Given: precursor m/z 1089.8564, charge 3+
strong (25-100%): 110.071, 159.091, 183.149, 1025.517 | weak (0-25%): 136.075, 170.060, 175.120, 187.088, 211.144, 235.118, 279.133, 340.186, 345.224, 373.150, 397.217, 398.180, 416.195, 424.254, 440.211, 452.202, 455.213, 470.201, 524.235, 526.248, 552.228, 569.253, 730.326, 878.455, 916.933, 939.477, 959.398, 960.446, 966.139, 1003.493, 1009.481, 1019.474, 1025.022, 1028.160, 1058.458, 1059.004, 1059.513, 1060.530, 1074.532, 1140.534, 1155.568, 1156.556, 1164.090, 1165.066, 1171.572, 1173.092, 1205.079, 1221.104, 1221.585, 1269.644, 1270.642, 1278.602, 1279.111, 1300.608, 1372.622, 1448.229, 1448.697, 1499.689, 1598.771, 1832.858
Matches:
* GEWPLEDNPLVNAPHVQAELVNDWQHPY, almost certain
Modified residues: none
Formula: C149H211N39O45
Calculated monoisotopic mass: 3266.5421 Da
Intensity explained: 69%
Cleavages seen: 17 of 27
Observed mass: 3266.547 Da
Order not fixed by the main ion series: G1-W3, L5-E6, P9-L10, N12-A13, P14-H15, Q17-A18, N22-D23, W24-Q25, P27-Y28
Fragment ions: [(159.091, "immonium W"), (110.071, "immonium H"), (183.149, "int(PL-CO)"), (279.133, "y2"), (455.213, "int(PLED)"), (211.144, "int(PL)"), (1164.090, "y20^2"), (569.253, "int(PLEDN)"), (340.186, "int(PLE)"), (416.195, "y3"), (470.201, "b4"), (1009.481, "y17^2"), (235.118, "int(PH)"), (916.933, "y15^2"), (398.180, "y3-H2O"), (1059.513, "y18^2 isotope"), (730.326, "y5"), (1832.858, "y15"), (1279.111, "y22^2 isotope"), (373.150, "b3"), (1448.229, "y25^2"), (1221.104, "y21^2"), (959.398, "y7"), (452.202, "int(WQH)"), (1499.689, "y12"), (1171.572, "y9"), (1598.771, "y13"), (1058.458, "y8"), (1059.004, "y18^2"), (440.211, "int(DNPL)"), (424.254, "int(NPLV)"), (136.075, "immonium Y"), (1278.602, "y22^2"), (1155.568, "y20-NH3^2"), (1300.608, "y10")]

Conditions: For digestion, trypsin was used. The instrument in this experiment was Q Exactive; ions were fragmented by HCD.